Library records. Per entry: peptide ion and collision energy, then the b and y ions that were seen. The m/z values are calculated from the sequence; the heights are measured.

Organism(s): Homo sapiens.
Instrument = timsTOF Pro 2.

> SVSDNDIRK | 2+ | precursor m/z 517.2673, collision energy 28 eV
(531.325,594) (y4+) / (645.368,280) (y5+) / (731.321,323) (b7+) / (760.395,362) (y6+) / (847.427,999) (y7+)

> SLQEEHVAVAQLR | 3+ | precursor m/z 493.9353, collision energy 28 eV
(412.201,581) (b7++) / (416.262,500) (y3+) / (447.269,588) (y8++) / (487.299,595) (y4+) / (511.791,418) (y9++) / (576.312,999) (y10++) / (586.367,287) (y5+) / (640.341,723) (y11++) /
(657.404,500) (y6+) / (696.883,507) (y12++) / (756.473,468) (y7+) / (893.532,386) (y8+) / (894.432,397) (b8+) / (1022.574,287) (y9+) / (1151.617,290) (y10+)

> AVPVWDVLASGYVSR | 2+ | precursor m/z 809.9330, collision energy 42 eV
(268.166,635) (b3+) / (361.219,806) (y3+) / (524.283,568) (y4+) / (553.313,668) (b5+) / (581.304,486) (y5+) / (668.336,878) (y6+) / (668.340,536) (b6+) / (739.373,613) (y7+) /
(767.409,558) (b7+) / (852.457,999) (y8+) / (951.526,712) (y9+) / (951.530,276) (b9+) / (1066.553,668) (y10+) / (1252.632,751) (y11+) / (1351.700,497) (y12+) / (1444.747,453) (b14+) /
(1448.753,309) (y13+)

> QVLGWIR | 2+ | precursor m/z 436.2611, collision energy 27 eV
(474.282,244) (y3+) / (531.304,550) (y4+) / (644.388,999) (y5+) / (697.403,435) (b6+) / (743.456,386) (y6+)

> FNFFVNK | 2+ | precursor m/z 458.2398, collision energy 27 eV
(262.119,819) (b2+) / (360.224,790) (y3+) / (409.187,865) (b3+) / (507.293,732) (y4+) / (654.361,999) (y5+) / (768.404,691) (y6+)

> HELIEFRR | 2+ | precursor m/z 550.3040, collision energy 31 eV
(267.109,525) (b2+) / (331.220,311) (y2+) / (380.193,514) (b3+) / (478.288,340) (y3+) / (607.331,192) (y4+) / (622.320,807) (b5+) / (720.415,362) (y5+) / (833.499,999) (y6+) /
(925.489,470) (b7+) / (962.542,300) (y7+)